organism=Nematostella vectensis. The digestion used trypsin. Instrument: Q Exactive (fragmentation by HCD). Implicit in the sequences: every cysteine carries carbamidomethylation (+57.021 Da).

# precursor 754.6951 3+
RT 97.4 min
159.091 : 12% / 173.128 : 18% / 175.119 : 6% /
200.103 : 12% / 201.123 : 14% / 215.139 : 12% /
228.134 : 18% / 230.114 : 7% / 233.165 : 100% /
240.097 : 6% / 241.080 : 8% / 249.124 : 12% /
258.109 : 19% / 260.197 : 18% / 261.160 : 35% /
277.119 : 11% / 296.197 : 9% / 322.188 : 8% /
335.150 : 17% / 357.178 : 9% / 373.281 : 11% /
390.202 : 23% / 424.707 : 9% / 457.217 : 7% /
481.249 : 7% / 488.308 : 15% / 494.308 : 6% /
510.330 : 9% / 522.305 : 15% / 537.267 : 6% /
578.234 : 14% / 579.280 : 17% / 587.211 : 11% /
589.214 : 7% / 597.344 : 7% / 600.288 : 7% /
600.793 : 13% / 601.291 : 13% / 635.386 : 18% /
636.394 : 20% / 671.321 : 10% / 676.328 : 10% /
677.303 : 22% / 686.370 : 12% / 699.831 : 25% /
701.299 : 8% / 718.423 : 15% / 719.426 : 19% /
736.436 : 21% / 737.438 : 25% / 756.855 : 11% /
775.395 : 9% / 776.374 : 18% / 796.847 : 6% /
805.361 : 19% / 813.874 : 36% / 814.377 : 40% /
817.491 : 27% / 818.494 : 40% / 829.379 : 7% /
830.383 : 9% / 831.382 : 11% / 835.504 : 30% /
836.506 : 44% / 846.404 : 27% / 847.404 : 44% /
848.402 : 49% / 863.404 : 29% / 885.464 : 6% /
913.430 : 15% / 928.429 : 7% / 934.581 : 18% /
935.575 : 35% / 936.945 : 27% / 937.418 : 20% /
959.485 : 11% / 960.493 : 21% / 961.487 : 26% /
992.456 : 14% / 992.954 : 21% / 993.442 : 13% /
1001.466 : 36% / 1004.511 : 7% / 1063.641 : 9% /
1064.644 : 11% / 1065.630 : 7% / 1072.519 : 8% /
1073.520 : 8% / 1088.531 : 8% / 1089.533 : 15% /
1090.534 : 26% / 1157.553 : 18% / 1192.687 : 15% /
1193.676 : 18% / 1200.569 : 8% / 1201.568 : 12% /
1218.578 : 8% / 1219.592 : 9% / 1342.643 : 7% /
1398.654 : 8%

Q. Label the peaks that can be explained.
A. 175.119 is y(1) | 233.165 is a(2) | 261.160 is b(2) | 335.150 is y(2) | 390.202 is b(3) | 457.217 is y(7)(2+) | 537.267 is b(4) | 578.234 is y(4) | 579.280 is y(9)(2+) | 671.321 is y(11)(2+) | 677.303 is y(5) | 699.831 is y(12)(2+) | 756.855 is y(13)(2+) | 776.374 is y(6) | 805.361 is y(14)-17(2+) | 813.874 is y(14)(2+) | 814.377 is y(14)(2+) 13C | 847.404 is b(7)-17 | 863.404 is y(15)(2+) | 913.430 is y(7) | 928.429 is y(16)-17(2+) | 936.945 is y(16)(2+) | 992.456 is y(17)-18(2+) | 992.954 is y(17)-17(2+) | 1001.466 is y(17)(2+) | 1157.553 is y(9) | 1398.654 is y(12)

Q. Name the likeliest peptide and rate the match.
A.
1. FIEFVNNGPSPFHVVNECR - 0.99